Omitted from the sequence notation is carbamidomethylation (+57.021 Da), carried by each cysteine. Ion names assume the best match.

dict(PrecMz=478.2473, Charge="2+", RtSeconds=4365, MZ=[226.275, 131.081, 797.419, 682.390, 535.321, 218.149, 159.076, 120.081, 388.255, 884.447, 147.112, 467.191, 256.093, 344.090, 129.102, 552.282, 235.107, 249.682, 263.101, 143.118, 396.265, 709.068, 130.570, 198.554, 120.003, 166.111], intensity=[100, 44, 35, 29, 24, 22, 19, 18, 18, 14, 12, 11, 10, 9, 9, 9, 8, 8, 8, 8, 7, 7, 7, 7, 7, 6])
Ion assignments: 131.081: a2; 797.419: y7; 682.390: y6; 535.321: y5; 218.149: y2; 159.076: b2; 120.081: immonium F; 388.255: y4; 884.447: y8; 147.112: y1; 467.191: int. DFFG; 256.093: b3-H2O; 129.102: y1-H2O; 235.107: int. DF-CO; 263.101: int. DF
Proposed peptide: ASDFFGIAK, probability 99%
Calculated monoisotopic mass: 954.4811 Da
Mass error: -1.1 ppm
Taxon: Chlamydomonas reinhardtii
Order not fixed by the main ion series: G6-I7

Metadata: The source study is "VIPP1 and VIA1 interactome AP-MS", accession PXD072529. The study covers Synechocystis sp. PCC 6803 and Chlamydomonas reinhardtii. Sample details: extract: co-immunoprecipitation eluate, in-gel trypsin digest. Peptides were generated by digestion with trypsin. Which fragmentation method? HCD.